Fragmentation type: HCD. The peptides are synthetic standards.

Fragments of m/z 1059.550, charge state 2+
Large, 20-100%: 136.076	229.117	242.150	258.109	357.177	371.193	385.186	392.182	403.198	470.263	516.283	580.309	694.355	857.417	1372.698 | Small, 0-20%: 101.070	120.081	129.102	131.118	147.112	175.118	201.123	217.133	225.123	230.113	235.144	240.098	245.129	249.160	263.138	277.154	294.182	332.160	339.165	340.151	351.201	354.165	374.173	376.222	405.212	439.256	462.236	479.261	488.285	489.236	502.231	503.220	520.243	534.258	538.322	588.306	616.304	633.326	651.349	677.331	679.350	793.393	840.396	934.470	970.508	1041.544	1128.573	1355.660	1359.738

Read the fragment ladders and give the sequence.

Taking the precursor at m/z 1059.550 with its charge of 2+, we get a neutral mass of 2117.085 Da.

From the C-terminus, the y series, with water plus one proton (19.018) as its origin:
y1 147.112: +128.094 = K
y2 294.182: +147.070 = F
y3 351.201: +57.019 = G
y4 479.261: +128.060 = Q
y5 580.309: +101.048 = T
y6 694.355: +114.046 = N
y7 857.417: +163.062 = Y
y8 970.508: +113.091 = L/I
y9 1041.544: +71.036 = A
y10 1128.573: +87.029 = S
y12 1372.698: +244.125 = a gap, perhaps F + P, or L/I + M
From the last y ion to the intact peptide (MH+): 745.39 = an unassigned stretch

b series | from N-terminus | start H+ (1.007):
b2 242.150: +241.143 = a gap, perhaps L/I + Q
b3 371.193: +129.043 = E
b4 470.263: +99.070 = V
b5 633.326: +163.063 = Y

Joining the ladders at b 633.326 and y 1372.698: 113.08 = L/I

Together the steps give [gap 241.143]EVYL[gap 244.125]SALYNTQGFK, with each open stretch written as its mass. Each L may be isoleucine.

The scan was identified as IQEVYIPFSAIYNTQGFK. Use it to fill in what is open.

IQ accounts for the 241.143 gap (calc. 241.143).
PF accounts for the 244.125 gap (calc. 244.121).
The peptide's calculated mass is 2117.083 Da.

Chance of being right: 0.99
Fragment ions: 101.070 [imm(Q)] | 120.081 [imm(F)] | 129.102 [y1-H2O] | 136.076 [imm(Y)] | 147.112 [y1] | 201.123 [internal-EV-CO] | 217.133 [internal-PF-CO] | 225.123 [b2-NH3] | 229.117 [internal-EV] | 230.113 [internal-TQ] | 235.144 [internal-VY-CO] | 240.098 [internal-QE-H2O] | 242.150 [b2] | 245.129 [internal-PF] | 258.109 [internal-QE] | 263.138 [internal-VY] | 277.154 [y2-NH3] | 294.182 [y2] | 332.160 [internal-PFS] | 339.165 [internal-QEV-H2O] | 351.201 [y3] | 354.165 [b3-NH3] | 357.177 [internal-QEV] | 371.193 [b3] | 374.173 [internal-EVY-H2O] | 376.222 [internal-VYI] | 392.182 [internal-EVY] | 403.198 [internal-PFSA] | 462.236 [y4-NH3] | 470.263 [b4] | 479.261 [y4] | 516.283 [internal-PFSAI] | 520.243 [internal-QEVY] | 580.309 [y5] | 616.304 [b5-NH3] | 633.326 [b5] | 677.331 [y6-NH3] | 679.350 [internal-PFSAIY] | 694.355 [y6] | 840.396 [y7-NH3] | 857.417 [y7] | 970.508 [y8] | 1041.544 [y9] | 1128.573 [y10] | 1355.660 [y12-NH3] | 1372.698 [y12]